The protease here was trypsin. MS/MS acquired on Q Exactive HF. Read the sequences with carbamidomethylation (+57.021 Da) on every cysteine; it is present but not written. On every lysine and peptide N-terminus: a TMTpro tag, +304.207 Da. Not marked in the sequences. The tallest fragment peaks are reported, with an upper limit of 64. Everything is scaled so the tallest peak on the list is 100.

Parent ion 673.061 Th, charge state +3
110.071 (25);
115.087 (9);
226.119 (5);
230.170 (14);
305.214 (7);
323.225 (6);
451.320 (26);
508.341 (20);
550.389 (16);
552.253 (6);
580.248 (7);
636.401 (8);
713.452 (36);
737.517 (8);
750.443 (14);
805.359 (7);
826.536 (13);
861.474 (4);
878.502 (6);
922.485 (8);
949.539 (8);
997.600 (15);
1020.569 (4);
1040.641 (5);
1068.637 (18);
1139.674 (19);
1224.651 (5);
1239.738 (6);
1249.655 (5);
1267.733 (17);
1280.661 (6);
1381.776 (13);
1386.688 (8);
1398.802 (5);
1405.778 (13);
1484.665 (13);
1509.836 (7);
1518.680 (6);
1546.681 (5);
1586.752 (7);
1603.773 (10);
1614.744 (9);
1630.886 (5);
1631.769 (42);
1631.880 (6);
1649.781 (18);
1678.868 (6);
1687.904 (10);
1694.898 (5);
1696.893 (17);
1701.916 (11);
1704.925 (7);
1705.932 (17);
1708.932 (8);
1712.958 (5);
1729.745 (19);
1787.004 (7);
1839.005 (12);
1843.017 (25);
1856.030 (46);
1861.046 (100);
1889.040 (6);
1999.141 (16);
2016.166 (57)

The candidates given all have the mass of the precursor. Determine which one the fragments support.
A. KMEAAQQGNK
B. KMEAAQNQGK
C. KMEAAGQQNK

Selected: B, KMEAAQNQGK. Matched b and y ions by option: 11 for A, 15 for B and 9 for C.

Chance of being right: 0.99
Peak annotations: cleaved tag (305.21), y1+ (451.32), y2+ (508.34), y3+ (636.40), b1+ (737.52), y4+ (750.44), y5-NH3+ (861.47), y5+ (878.50), y6+ (949.54), b3+ (997.60), y7+ (1020.57), a4+ (1040.64), b4+ (1068.64), b5+ (1139.67), a6+ (1239.74), b6+ (1267.73), y9+ (1280.66), b7+ (1381.78), b8+ (1509.84)